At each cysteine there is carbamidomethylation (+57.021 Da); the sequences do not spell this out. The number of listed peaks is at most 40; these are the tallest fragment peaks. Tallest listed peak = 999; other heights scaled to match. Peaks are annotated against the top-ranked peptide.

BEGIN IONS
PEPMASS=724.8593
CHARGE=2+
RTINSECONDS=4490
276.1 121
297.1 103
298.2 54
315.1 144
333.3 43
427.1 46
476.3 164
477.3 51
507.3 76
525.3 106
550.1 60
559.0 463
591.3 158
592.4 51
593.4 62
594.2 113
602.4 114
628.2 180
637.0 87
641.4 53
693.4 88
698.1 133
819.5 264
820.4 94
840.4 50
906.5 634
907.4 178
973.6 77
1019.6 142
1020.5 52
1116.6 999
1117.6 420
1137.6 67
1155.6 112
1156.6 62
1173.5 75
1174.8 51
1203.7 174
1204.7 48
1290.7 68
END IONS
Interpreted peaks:
y2 +KE 276.1
y4 +SL 476.3
y5 +D 591.3
y7 +VE 819.5
y8 +S 906.5
y9 +L 1019.6
y10 +P 1116.6
y10 2+ 559.0
y11 +S 1203.7
y12 +S 1290.7
b4 333.3
b10 973.6
b12 +SL 1173.5
y11-H2O 2+ 593.4
y12-H2O 2+ 637.0
b4-H2O 315.1
b6-H2O 525.3
b9-H2O 840.4
b12-H2O 1155.6
y11 2+ or a7 602.4
y4 isotope 477.3
y5 isotope 592.4
y7 isotope 820.4
y8 isotope 907.4
y9 isotope 1020.5
y10 isotope 1117.6
y11 isotope 1204.7
Best match: TGSSPLSVEDSLKE [0.99]
Modifications: none | Calculated monoisotopic mass: 1447.7042 Da | Precursor mass error: -0.1 ppm | Explained intensity: 82% | Bond coverage: 9 of 13 | From protein: Small ribosomal subunit protein eS12B (rps1202, O74322) | Organism: Schizosaccharomyces pombe | Order not shown by the fragments: T1-G2, V8-E9, S11-L12, K13-E14

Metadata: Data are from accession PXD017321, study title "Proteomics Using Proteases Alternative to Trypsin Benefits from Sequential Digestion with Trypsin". Sampled organism(s): Schizosaccharomyces pombe OY26. Experimental condition: strain: oy26; material: whole cell lysate; extract: in-gel digest with GluC. Enzyme: Glu-C. Fragment spectra were generated by CID and measured on LTQ Orbitrap Elite. Fragments were measured at unit resolution, so match them within 0.5 m/z.